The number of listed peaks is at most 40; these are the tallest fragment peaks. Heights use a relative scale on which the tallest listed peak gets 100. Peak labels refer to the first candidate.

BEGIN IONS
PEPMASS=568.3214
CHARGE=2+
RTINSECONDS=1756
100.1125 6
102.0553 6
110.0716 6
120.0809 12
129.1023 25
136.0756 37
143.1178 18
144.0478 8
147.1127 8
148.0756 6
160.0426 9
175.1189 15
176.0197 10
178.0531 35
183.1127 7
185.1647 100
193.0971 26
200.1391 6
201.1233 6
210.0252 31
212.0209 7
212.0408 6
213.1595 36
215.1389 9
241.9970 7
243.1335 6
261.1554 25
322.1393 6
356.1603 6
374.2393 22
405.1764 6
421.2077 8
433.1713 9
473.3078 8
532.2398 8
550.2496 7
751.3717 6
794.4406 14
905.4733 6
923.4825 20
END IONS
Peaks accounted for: y1 at 147.1127, y2 at 261.1554, y3 at 374.2393, y4 at 473.3078, y7 at 794.4406, y8 at 923.4825, b2 at 213.1595, y1-H2O at 129.1023, y8-H2O at 905.4733, a2 at 185.1647, int(LE-CO) at 215.1389, int(LE) at 243.1335, int(GTY) at 322.1393, int(GTYV) at 421.2077, imm(E) at 102.0553, imm(Y) at 136.0756
Top hit: VLEGTYVINK
Probability correct: 0.99
Other candidates: none
Elemental formula: C52H86N12O16; Precursor mass error: -0.2 ppm; Backbone bonds with an ion: 6 of 9; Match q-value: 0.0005

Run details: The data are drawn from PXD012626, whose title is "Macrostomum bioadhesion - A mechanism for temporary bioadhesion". The sample was prepared from Macrostomum lignano. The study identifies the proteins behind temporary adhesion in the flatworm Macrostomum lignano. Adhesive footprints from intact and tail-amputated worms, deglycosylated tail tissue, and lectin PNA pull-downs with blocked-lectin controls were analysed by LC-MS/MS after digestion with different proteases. The sample: strain: DV1; material: adhesive footprints. Peptides were produced with trypsin as the protease. Instrument: Q Exactive; fragmentation: HCD.